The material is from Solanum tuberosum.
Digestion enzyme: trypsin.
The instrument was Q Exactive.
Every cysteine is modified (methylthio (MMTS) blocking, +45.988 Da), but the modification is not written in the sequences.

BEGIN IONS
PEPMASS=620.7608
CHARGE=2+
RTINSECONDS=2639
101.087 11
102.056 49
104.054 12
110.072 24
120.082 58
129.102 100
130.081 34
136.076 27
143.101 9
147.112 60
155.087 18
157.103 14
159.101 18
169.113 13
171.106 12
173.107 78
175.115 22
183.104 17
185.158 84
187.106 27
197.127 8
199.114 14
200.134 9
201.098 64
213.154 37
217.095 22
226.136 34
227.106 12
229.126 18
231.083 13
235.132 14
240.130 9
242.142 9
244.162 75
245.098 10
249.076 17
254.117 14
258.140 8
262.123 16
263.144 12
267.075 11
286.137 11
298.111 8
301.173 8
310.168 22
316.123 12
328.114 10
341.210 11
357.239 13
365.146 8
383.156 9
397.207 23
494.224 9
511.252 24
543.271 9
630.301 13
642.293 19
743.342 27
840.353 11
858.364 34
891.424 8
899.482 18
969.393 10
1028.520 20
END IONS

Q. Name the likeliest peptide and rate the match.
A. [-17.0265]-QAAEDTMNSYK
Match probability: 99%

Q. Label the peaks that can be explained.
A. 102.06 (E immonium), 104.05 (M immonium), 129.10 (y(1)-H2O), 136.08 (Y immonium), 147.11 (y(1)), 254.12 (b(3)), 365.15 (b(4)-H2O), 383.16 (b(4)), 397.21 (y(3)), 494.22 (y(4)-NH3), 511.25 (y(4)), 642.29 (y(5)), 743.34 (y(6)), 840.35 (y(7)-H2O), 858.36 (y(7)), 969.39 (y(8)-H2O)
Likely co-fragmented peptide: IVEGVLSHQMK (2+, m/z 620.84): 543.27 (y(4)), 630.30 (y(5)), 899.48 (y(8)), 1028.52 (y(9))